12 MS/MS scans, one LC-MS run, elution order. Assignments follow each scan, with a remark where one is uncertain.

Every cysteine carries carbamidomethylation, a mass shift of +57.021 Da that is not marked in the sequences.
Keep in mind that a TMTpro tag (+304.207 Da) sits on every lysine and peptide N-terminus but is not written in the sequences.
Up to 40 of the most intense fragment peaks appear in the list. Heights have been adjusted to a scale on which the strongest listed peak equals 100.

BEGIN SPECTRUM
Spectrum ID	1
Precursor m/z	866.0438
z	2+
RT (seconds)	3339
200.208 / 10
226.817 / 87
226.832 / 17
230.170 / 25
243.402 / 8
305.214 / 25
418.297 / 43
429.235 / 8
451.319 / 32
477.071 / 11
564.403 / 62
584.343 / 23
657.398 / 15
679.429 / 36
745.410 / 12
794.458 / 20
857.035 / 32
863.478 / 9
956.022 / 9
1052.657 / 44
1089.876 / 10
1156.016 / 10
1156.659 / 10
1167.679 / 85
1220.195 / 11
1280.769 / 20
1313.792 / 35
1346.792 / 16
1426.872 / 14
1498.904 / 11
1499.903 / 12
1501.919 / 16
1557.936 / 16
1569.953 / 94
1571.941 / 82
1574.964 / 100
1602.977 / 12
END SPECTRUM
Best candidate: ISKDDLK
Estimated probability: 50%
Other possibilities: LSKDDLK (prob. 45%)
I/L variants: identical fragment masses.
Interpreted peaks (best match):
  451.319 y1
  564.403 y2
  679.429 y3
  794.458 y4
  1313.792 y6
  657.398 y6(2+)
  418.297 b1
  1052.657 b4
  1167.679 b5
  584.343 b5(2+)
  1280.769 b6
  857.035 p-18(2+)
  305.214 cleaved tag

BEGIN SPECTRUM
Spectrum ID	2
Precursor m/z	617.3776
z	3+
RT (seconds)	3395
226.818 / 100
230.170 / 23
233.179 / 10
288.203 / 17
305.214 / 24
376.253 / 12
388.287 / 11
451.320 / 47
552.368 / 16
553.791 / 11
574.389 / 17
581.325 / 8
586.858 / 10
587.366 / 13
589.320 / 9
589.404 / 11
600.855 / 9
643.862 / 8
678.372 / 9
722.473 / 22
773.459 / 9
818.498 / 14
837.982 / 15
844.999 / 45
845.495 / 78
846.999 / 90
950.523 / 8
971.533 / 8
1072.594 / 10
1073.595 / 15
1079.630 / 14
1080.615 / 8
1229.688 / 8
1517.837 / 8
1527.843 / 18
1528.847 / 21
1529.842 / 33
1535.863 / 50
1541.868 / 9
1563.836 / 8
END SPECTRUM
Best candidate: FEKDTGIK
Estimated probability: 90%
Precursor error: -1.1 ppm
Bond coverage: 5 of 7
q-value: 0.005
Interpreted peaks:
  451.320 y1
  722.473 y4
  581.325 b2
  1229.688 b5
  643.862 b6(2+)
  305.214 cleaved tag

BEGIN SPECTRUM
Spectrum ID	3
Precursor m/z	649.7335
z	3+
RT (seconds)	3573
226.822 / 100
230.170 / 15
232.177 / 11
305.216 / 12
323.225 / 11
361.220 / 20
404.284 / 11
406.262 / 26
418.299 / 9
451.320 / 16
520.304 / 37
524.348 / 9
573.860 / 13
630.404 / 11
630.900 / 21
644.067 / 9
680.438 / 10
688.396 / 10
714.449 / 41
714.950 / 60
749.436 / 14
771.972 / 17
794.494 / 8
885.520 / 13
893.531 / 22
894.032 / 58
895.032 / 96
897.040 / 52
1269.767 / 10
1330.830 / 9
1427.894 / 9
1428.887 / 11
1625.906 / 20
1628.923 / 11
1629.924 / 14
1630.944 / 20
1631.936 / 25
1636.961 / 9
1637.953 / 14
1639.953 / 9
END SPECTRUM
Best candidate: TNPPKIVVEVSR
Estimated probability: 99%
Precursor error: -1.2 ppm
Bond coverage: 6 of 11
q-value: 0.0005
Interpreted peaks:
  361.220 y3
  688.396 y6
  1330.830 y9
  1427.894 y10
  714.449 y10(2+)
  406.262 b1
  520.304 b2
  573.860 b5(2+)
  630.404 b6(2+)
  644.067 p-17(3+)
  305.216 cleaved tag
  714.950 y10(2+) iso1
  1428.887 y10 iso1

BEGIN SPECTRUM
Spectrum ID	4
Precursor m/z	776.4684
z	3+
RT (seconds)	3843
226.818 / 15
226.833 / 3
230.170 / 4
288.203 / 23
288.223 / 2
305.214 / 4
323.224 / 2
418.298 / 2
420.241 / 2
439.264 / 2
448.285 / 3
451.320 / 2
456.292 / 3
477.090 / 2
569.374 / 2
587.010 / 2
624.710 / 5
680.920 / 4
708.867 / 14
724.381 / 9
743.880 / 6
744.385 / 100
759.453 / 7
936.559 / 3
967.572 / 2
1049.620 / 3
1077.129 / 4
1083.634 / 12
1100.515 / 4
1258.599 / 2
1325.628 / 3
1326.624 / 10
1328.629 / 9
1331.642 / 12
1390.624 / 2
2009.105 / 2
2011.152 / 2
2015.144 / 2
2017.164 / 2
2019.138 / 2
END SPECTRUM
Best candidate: DKDKEVMLPLAR
Estimated probability: 90%
Precursor error: -1.3 ppm
Bond coverage: 5 of 11
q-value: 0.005
Interpreted peaks:
  456.292 y4
  569.374 y5
  680.920 y9(2+)
  420.241 b1
  967.572 b3
  936.559 b8(2+)
  1077.129 b11(2+)
  439.264 y4-17
  305.214 cleaved tag

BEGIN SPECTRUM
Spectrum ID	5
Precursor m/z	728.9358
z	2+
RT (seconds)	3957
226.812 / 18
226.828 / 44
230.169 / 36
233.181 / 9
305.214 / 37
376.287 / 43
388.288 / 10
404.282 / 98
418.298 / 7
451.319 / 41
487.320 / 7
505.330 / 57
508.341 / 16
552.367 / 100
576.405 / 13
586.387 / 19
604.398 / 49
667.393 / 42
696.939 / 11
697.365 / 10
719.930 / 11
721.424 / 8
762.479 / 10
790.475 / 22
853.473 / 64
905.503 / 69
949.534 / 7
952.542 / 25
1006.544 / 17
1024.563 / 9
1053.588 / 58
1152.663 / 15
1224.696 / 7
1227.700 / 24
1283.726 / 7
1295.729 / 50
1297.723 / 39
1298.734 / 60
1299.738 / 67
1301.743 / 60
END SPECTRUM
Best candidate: VTVWDTK
Estimated probability: 99%
Precursor error: -0.8 ppm
Bond coverage: 6 of 6
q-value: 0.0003
Interpreted peaks:
  451.319 y1
  552.367 y2
  667.393 y3
  853.473 y4
  952.542 y5
  1053.588 y6
  404.282 b1
  505.330 b2
  604.398 b3
  790.475 b4
  905.503 b5
  1006.544 b6
  487.320 b2-18
  586.387 b3-18
  376.287 a1
  576.405 a3
  762.479 a4
  719.930 p-18(2+)
  305.214 cleaved tag

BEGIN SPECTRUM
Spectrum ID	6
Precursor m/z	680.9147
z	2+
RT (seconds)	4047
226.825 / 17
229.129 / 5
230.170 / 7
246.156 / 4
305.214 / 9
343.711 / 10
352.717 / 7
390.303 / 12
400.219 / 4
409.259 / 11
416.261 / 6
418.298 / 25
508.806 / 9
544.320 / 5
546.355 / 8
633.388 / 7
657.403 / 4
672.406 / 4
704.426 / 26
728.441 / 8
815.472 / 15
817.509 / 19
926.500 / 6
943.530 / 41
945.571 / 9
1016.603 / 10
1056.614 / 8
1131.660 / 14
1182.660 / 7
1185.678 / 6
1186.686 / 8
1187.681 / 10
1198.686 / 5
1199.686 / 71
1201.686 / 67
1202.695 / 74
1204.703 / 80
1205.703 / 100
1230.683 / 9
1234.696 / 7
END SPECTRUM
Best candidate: IQSAIQAVAR
Estimated probability: 99%
Precursor error: -0.8 ppm
Bond coverage: 8 of 9
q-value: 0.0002
Interpreted peaks:
  246.156 y2
  416.261 y4
  544.320 y5
  657.403 y6
  728.441 y7
  815.472 y8
  943.530 y9
  418.298 b1
  546.355 b2
  633.388 b3
  704.426 b4
  817.509 b5
  945.571 b6
  1016.603 b7
  229.129 y2-17
  926.500 y9-17
  390.303 a1
  672.406 p-17(2+)
  400.219 internal QSAI
  305.214 cleaved tag

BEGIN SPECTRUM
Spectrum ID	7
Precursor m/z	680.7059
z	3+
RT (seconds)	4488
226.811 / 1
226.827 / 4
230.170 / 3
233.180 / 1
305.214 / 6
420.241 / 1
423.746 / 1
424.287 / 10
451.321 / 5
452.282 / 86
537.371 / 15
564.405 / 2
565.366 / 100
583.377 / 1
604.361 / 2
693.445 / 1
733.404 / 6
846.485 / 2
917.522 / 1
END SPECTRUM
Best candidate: DIAELADDEAEIK
Estimated probability: 90%
Precursor error: +1.9 ppm
Bond coverage: 8 of 12
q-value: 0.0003
Interpreted peaks:
  451.321 y1
  564.405 y2
  693.445 y3
  420.241 b1
  604.361 b3
  733.404 b4
  846.485 b5
  917.522 b6
  305.214 cleaved tag

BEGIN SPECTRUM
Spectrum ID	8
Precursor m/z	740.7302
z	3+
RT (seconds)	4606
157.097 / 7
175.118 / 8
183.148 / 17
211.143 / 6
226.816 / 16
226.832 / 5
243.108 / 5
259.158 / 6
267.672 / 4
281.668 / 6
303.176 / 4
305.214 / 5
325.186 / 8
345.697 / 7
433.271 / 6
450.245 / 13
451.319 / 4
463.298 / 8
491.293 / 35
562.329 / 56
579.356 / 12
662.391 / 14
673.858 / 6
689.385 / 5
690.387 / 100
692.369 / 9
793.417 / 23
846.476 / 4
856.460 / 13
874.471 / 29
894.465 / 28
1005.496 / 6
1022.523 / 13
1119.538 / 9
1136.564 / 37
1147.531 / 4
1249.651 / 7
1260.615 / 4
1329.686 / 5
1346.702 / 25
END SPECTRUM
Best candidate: WAQPSPINQTTEIFQR
Estimated probability: 99%
Precursor error: +1.3 ppm
Bond coverage: 13 of 15
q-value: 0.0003
Interpreted peaks:
  175.118 y1
  303.176 y2
  450.245 y3
  692.369 y5
  793.417 y6
  894.465 y7
  1022.523 y8
  1136.564 y9
  1249.651 y10
  1346.702 y11
  673.858 y11(2+)
  491.293 b1
  562.329 b2
  690.387 b3
  874.471 b5
  1005.496 y8-17
  1119.538 y9-17
  1329.686 y11-17
  856.460 b5-18
  463.298 a1
  662.391 a3
  846.476 a5
  183.148 internal PI-28
  211.143 internal PI
  243.108 internal NQ
  325.186 internal PIN
  305.214 cleaved tag

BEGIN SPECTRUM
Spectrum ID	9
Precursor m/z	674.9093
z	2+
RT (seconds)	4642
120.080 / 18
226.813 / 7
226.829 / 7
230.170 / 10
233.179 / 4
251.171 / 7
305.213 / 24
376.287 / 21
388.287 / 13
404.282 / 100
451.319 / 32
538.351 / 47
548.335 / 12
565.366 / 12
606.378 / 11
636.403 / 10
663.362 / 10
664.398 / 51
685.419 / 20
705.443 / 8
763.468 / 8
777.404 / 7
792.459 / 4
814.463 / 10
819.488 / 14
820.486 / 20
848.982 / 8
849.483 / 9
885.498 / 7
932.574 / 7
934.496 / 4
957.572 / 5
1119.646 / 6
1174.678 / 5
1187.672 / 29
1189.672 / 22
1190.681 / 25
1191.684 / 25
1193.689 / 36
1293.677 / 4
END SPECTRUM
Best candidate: STIVNLLER
Estimated probability: 90%
Precursor error: -0.5 ppm
Bond coverage: 5 of 8
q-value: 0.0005
Interpreted peaks:
  957.572 y8
  606.378 b3
  705.443 b4
  819.488 b5
  932.574 b6
  305.213 cleaved tag

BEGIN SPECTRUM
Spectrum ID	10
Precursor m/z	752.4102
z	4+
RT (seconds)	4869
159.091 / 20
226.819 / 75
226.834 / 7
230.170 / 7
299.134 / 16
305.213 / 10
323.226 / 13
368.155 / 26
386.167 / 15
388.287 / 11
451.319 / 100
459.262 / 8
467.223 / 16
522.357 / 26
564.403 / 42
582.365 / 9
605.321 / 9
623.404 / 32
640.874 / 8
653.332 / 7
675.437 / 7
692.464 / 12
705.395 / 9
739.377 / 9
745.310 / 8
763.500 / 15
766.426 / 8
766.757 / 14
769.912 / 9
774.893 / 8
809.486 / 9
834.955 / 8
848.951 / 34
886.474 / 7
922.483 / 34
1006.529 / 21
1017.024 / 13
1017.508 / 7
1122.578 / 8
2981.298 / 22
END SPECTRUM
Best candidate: DNAVGSKEESAFPAWWTAK
Estimated probability: 99%
Precursor error: +1.6 ppm
Bond coverage: 11 of 18
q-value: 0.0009
Interpreted peaks:
  451.319 y1
  522.357 y2
  623.404 y3
  809.486 y4
  605.321 b3
  640.874 b7(2+)
  705.395 b8(2+)
  769.912 b9(2+)
  848.951 b11(2+)
  922.483 b12(2+)
  1006.529 b14(2+)
  159.091 imm W
  305.213 cleaved tag

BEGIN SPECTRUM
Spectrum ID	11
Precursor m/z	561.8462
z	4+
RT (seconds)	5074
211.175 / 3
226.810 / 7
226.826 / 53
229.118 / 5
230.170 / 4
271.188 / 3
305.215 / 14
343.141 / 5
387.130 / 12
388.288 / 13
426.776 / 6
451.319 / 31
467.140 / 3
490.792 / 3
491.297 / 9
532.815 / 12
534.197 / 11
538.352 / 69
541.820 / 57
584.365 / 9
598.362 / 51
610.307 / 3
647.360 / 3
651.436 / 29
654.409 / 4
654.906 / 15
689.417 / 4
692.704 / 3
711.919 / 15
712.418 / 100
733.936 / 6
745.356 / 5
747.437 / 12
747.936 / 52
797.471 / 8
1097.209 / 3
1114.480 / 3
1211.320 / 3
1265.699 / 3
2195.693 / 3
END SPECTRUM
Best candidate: KDETILDAVLSK
Estimated probability: 99%
Precursor error: -0.1 ppm
Bond coverage: 10 of 11
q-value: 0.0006
Interpreted peaks:
  451.319 y1
  538.352 y2
  651.436 y3
  426.776 b2(2+)
  491.297 b3(2+)
  541.820 b4(2+)
  598.362 b5(2+)
  654.906 b6(2+)
  712.418 b7(2+)
  747.936 b8(2+)
  797.471 b9(2+)
  532.815 b4-18(2+)
  229.118 internal LD
  305.215 cleaved tag

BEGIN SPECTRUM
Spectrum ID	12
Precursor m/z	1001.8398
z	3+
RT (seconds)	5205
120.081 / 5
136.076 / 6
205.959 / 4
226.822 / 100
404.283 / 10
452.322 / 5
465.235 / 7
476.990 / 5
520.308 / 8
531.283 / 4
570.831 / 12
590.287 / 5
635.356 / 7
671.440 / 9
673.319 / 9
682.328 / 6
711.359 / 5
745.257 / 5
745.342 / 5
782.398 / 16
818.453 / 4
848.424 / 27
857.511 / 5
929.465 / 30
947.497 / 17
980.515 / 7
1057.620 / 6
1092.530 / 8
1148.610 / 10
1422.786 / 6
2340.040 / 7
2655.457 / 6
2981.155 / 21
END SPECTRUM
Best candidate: YENAFYSTTIAYQSIVPGYGEGLR
Estimated probability: 90%
Precursor error: -0.4 ppm
Bond coverage: 7 of 23
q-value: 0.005
Interpreted peaks:
  531.283 y5
  848.424 y8
  947.497 y9
  711.359 b3
  782.398 b4
  929.465 b5
  1092.530 b6
  120.081 imm F
  136.076 imm Y

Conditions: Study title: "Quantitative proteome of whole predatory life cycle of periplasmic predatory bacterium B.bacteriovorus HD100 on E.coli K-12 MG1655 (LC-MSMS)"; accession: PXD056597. Source species: Bdellovibrio bacteriovorus HD100. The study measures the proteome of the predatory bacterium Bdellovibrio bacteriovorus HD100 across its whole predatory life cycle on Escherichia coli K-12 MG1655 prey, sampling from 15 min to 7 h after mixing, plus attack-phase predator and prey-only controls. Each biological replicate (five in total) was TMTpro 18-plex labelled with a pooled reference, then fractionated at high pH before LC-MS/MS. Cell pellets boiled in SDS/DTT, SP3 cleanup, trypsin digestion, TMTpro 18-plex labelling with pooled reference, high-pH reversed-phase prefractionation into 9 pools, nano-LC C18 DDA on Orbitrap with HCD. Conditions of this sample: strain: HD100 and K-12 MG1655; material: cell pellet; genotype: wild type; medium: Ca/HEPES buffer. The digesting enzyme was trypsin. Spectra were acquired on Orbitrap Fusion Lumos.